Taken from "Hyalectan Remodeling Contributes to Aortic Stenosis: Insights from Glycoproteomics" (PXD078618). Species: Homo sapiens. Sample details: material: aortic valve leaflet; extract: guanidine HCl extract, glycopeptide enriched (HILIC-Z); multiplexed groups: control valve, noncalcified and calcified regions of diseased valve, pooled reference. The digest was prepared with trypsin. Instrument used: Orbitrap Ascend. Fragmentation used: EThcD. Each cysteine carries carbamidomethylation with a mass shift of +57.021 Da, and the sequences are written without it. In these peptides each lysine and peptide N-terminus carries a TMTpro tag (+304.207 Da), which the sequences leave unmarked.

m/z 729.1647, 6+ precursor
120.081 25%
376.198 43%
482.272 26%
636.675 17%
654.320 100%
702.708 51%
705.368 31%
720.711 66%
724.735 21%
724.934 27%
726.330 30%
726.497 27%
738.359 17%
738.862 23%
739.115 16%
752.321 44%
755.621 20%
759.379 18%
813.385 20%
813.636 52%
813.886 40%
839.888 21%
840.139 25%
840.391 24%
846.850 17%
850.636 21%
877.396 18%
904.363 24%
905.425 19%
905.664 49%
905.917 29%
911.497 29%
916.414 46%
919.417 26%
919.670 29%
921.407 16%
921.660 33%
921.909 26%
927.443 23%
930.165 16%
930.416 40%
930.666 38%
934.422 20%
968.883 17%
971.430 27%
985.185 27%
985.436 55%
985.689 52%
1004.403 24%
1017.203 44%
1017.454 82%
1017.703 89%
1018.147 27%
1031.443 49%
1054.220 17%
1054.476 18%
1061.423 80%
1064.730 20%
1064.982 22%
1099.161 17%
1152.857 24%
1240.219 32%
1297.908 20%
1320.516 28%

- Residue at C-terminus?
  Arginine, R.

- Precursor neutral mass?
  M = (m/z − 1.00728) × 6 = 4368.945 Da.

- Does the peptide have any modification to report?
  None to report.

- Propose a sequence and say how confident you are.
  CDGDFDCEDRTDEANCPTKRPEEVCGPTQFR (confidence 0.95)

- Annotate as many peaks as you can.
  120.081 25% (imm F)
376.198 43% (none)
482.272 26% (c1)
636.675 17% (y13^3)
654.320 100% (c3)
702.708 51% (y15^3)
705.368 31% (y6)
720.711 66% (none)
724.735 21% (none)
724.934 27% (none)
726.330 30% (parent-NH3^6)
726.497 27% (parent-NH3^6 isotope)
738.359 17% (y12^2)
738.862 23% (y12^2 isotope)
739.115 16% (none)
752.321 44% (b4)
755.621 20% (none)
759.379 18% (none)
813.385 20% (none)
813.636 52% (none)
813.886 40% (none)
839.888 21% (none)
840.139 25% (none)
840.391 24% (none)
846.850 17% (c11^2)
850.636 21% (none)
877.396 18% (none)
904.363 24% (c12^2)
905.425 19% (none)
905.664 49% (none)
905.917 29% (none)
911.497 29% (none)
916.414 46% (c5)
919.417 26% (none)
919.670 29% (none)
921.407 16% (none)
921.660 33% (none)
921.909 26% (none)
927.443 23% (z21^3)
930.165 16% (none)
930.416 40% (none)
930.666 38% (none)
934.422 20% (none)
968.883 17% (c13^2)
971.430 27% (c19^3)
985.185 27% (none)
985.436 55% (none)
985.689 52% (none)
1004.403 24% (c14^2)
1017.203 44% (none)
1017.454 82% (none)
1017.703 89% (none)
1018.147 27% (none)
1031.443 49% (c6)
1054.220 17% (none)
1054.476 18% (none)
1061.423 80% (c15^2)
1064.730 20% (none)
1064.982 22% (none)
1099.161 17% (none)
1152.857 24% (none)
1240.219 32% (none)
1297.908 20% (none)
1320.516 28% (c8)

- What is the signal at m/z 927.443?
  The peak at m/z 927.443 is the ion z21^3, which here means the last 21 residues (TDEANCPTKRPEEVCGPTQFR), charge 3+.

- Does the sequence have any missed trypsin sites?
  The enzyme failed to cut after R10 and K19, giving a count of 2.

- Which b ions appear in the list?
  b4.